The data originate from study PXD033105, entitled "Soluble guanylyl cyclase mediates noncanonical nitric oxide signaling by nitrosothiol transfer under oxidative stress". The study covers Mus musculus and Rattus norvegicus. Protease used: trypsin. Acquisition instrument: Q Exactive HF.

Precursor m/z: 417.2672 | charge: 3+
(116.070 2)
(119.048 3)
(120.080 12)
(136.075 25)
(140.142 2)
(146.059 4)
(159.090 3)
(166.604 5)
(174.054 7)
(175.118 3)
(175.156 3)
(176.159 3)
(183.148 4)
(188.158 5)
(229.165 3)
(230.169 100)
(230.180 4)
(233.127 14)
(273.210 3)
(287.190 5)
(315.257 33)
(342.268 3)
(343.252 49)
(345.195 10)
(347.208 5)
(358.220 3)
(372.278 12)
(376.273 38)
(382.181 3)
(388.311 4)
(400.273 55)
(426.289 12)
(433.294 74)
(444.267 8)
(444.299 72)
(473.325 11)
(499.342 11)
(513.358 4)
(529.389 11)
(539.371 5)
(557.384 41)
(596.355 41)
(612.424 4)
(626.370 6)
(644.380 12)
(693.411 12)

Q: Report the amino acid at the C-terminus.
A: That is lysine (K).

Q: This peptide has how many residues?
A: 7 amino acid residues.

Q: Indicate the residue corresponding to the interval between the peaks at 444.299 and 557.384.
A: The gap amounts to 113.085; the matching residue is leucine or isoleucine (L/I) at residue mass 113.084.

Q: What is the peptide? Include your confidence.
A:
  (tmt)-ITIPYGK(tmt) [high]

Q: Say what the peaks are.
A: {"cleaved tag": 230.169, "y2": 433.294, "b2": 444.299, "b1": 343.252, "y3": 596.355, "b3": 557.384, "y1": 376.273, "a1": 315.257, "Imm-Y": 136.075, "y4": 693.411, "b2-H2O": 426.289, "a3": 529.389, "y4++": 347.208, "b3-H2O": 539.371}

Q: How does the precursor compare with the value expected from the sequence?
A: The deviation from the calculated m/z of 417.2689 is -4.0 ppm.

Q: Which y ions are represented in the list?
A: y1, y2, y3 and y4.

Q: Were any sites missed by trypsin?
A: No, none.